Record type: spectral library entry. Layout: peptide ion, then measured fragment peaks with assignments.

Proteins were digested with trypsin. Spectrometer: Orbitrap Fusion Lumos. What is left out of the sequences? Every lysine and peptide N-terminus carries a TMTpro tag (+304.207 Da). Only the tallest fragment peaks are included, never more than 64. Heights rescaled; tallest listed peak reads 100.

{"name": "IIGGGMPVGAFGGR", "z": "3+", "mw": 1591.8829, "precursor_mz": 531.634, "peakList": [[110.0709,3],[169.1331,26,"internal PV-CO"],[197.1279,7,"internal PV"],[226.8099,2],[226.8252,20],[228.1332,2,"internal IGG"],[230.1696,3],[254.1492,5,"internal PVG"],[266.1949,2],[272.1348,4,"y3-NH3"],[289.1606,5,"y3"],[294.7064,10],[297.1911,2],[305.2133,8,"cleaved tag"],[323.2157,6],[325.1860,5,"internal PVGA"],[333.1549,1,"internal GAFG"],[339.1982,1],[351.7270,1],[380.7078,15,"y8++"],[390.3032,13,"a1"],[418.2978,54,"b1"],[419.2038,5,"y4-NH3"],[436.2292,10,"y4"],[439.2201,10],[451.3186,7],[474.7400,3,"y10++"],[503.3862,3,"a2"],[507.2664,9,"y5"],[517.2817,4],[547.2604,6,"y6-NH3"],[553.3710,3],[564.2875,94,"y6"],[588.4063,5,"b3"],[626.3444,2],[627.3469,4],[631.3533,5],[631.8565,11],[645.4241,12,"b4"],[663.3559,33,"y7"],[674.4540,7,"a5"],[700.3744,2],[701.4427,5],[702.4460,100,"b5"],[713.3870,2],[740.4329,2],[742.3937,2],[743.3802,4,"y8-NH3"],[760.4079,81,"y8"],[805.4912,17,"a6"],[833.4851,28,"b6"],[855.4660,1],[878.4391,1],[1105.5776,1],[1107.5885,1]]}
Probability correct: 99%

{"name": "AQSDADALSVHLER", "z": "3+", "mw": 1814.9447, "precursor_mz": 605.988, "peakList": [[226.8124,44],[226.8283,100],[230.1702,28],[238.0821,17],[277.6568,13,"y4++"],[305.2154,16,"cleaved tag"],[323.1975,9],[323.2250,22],[351.5510,8],[376.2526,17,"b1"],[376.2866,9],[388.2878,14],[404.2833,21],[451.3202,37],[452.2836,9],[475.3180,14],[477.0879,12],[504.3087,10,"b2"],[506.3266,27],[508.3433,29],[519.7800,11],[533.3427,16],[548.3713,20],[554.3039,13,"y4"],[595.0305,14],[599.6846,16],[600.3578,14],[629.1871,9],[643.1526,9],[653.3764,19,"y5"],[706.3703,13,"b4"],[740.4065,31,"y6"],[745.4551,15],[756.4379,12],[765.4499,9],[785.4501,18],[819.4716,17],[822.4703,21],[822.9771,36],[827.9786,20],[828.4684,13],[830.4396,17],[830.9619,19],[831.9819,21],[853.4916,16,"y7"],[963.4708,16,"b7"],[1142.0908,11],[1337.6346,10],[1490.8270,13],[1581.9607,10],[1625.2362,10],[1670.0212,10],[1686.0452,8],[1797.3455,11]]}
Probability correct: 99%

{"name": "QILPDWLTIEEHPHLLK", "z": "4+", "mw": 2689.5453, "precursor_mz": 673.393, "peakList": [[110.0712,8,"imm(H)"],[159.0915,38,"imm(W)"],[213.0867,22,"internal PD"],[215.1389,4,"internal LT"],[226.8254,10],[230.1701,5],[235.1187,11,"internal HP"],[272.1756,3],[305.2135,3,"cleaved tag"],[330.2242,3],[348.2034,3,"internal PHL"],[354.1670,3],[371.1708,12],[381.1547,3],[396.1507,5,"internal EEH"],[399.1656,21,"internal PDW"],[405.2784,4,"a1"],[407.7767,6,"y4++"],[433.2728,70,"b1"],[451.3198,26,"y1"],[456.3031,18,"y5++"],[484.2554,4],[512.2502,5,"internal LPDW"],[515.8275,9],[518.3619,11,"a2"],[524.8329,6,"y6++"],[546.3566,100,"b2"],[564.4037,27,"y2"],[582.2872,8],[589.3539,6,"y7++"],[595.2867,6],[610.2817,9],[631.4467,6,"a3"],[644.8690,6,"y8-H2O++"],[653.8750,13,"y8++"],[659.4406,89,"b3"],[677.4871,21,"y3"],[710.4173,18,"y9++"],[723.3660,3],[751.9388,3,"y10-H2O++"],[755.4776,3],[756.4781,4],[760.9405,45,"y10++"],[808.4758,3,"y11-H2O++"],[814.5467,12,"y4"],[817.4822,16,"y11++"],[844.3908,3],[871.5200,47,"b5"],[910.5162,6,"y12++"],[911.6000,57,"y5"],[957.4783,3],[968.0353,4,"y13++"],[1008.0558,3,"y14-NH3++"],[1016.5621,10,"y14++"],[1029.6060,3,"a6"],[1041.6276,3],[1048.6630,3,"y6"],[1057.5997,7,"b6"],[1070.5594,3],[1121.5125,3],[1306.7455,3,"y8"],[1364.7635,3],[1365.7555,4],[1366.7577,5]]}
Probability correct: 99%

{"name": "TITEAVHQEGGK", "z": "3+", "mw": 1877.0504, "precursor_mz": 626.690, "peakList": [[110.0712,100,"imm(H)"],[221.0849,11],[225.0432,16],[226.8256,58],[230.1703,17],[239.0952,16],[240.0953,15],[266.1236,10],[297.1013,9],[299.0616,15],[305.2148,20,"cleaved tag"],[355.0703,16],[356.0710,33],[360.0290,8],[363.2177,9],[372.2216,10],[372.7225,13],[374.2304,9],[388.2886,22],[406.2631,26,"b1"],[410.7415,10],[436.7451,11],[451.3200,38,"y1"],[480.2644,18,"y6++"],[494.2567,57],[505.3310,15],[522.3552,12],[528.8032,11,"b7++"],[529.7949,17,"y7++"],[538.2982,19],[562.3493,10],[565.3627,34,"y3"],[583.2838,24],[589.3708,14],[606.3798,33],[609.3872,26],[670.3365,26],[694.4058,27,"y4"],[703.3867,8],[715.3198,14],[745.5192,7],[748.4542,9],[749.4348,25,"b4"],[805.4363,10,"y5-NH3"],[820.4728,42,"b5"],[822.4659,20,"y5"],[845.9576,6],[853.4540,9],[861.4671,8],[861.9696,18],[919.5423,46,"b6"],[959.5189,10,"y6"],[1077.4695,9],[1091.4720,41],[1095.4780,28],[1097.4889,40],[1149.9059,7],[1155.8066,6]]}
Probability correct: 99%